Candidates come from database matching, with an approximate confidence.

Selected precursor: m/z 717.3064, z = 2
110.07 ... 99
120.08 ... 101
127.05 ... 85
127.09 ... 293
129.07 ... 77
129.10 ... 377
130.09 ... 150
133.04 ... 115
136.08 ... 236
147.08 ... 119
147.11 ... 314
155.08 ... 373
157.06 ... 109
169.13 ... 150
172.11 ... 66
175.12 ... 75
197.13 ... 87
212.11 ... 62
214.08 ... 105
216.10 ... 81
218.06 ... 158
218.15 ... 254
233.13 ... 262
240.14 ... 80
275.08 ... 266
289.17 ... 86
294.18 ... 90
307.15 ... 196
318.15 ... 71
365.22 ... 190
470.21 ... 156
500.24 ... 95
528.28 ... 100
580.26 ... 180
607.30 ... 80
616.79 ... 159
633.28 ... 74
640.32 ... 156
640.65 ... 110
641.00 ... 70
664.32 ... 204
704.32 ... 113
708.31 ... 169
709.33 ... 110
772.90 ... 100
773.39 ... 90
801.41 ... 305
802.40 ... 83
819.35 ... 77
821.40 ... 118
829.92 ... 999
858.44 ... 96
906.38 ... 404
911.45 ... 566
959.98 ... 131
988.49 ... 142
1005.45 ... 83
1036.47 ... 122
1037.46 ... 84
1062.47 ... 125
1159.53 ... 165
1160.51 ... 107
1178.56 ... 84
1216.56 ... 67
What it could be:
#1 C[Carbamidomethyl]GGPGVSDAYYC[Carbamidomethyl]K (confident, 99%)
Formula: C60H88N16O21S2; Precursor error: +16.1 ppm; Bond coverage: 11 of 12; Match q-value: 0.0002; Protein match: PHD finger-like domain-containing protein 5A (PHF5A, Q7RTV0); Location: 61-73; Observed mass: 1432.598 Da; Cleavage: one end was not made by the enzyme; Order not shown by the fragments: C1-G2
Peak labels: y7 906.38, y1-H2O 129.10, y1 147.11, b3 275.08, imm(Y) 136.08, y2 307.15, y10 2+ 580.26, prec-H2O 2+ 708.31, y10 1159.53, b2 218.06, y3 470.21, y1-NH3 130.09, y9 1062.47, a1 133.04, y5 704.32, y8 1005.45, y6 819.35, y4 633.28, y11 1216.56, GGP internal 212.11

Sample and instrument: organism=Homo sapiens. Sample details: strain: HK-2; material: cells. Protease used: trypsin. Which instrument and fragmentation? Q Exactive and HCD.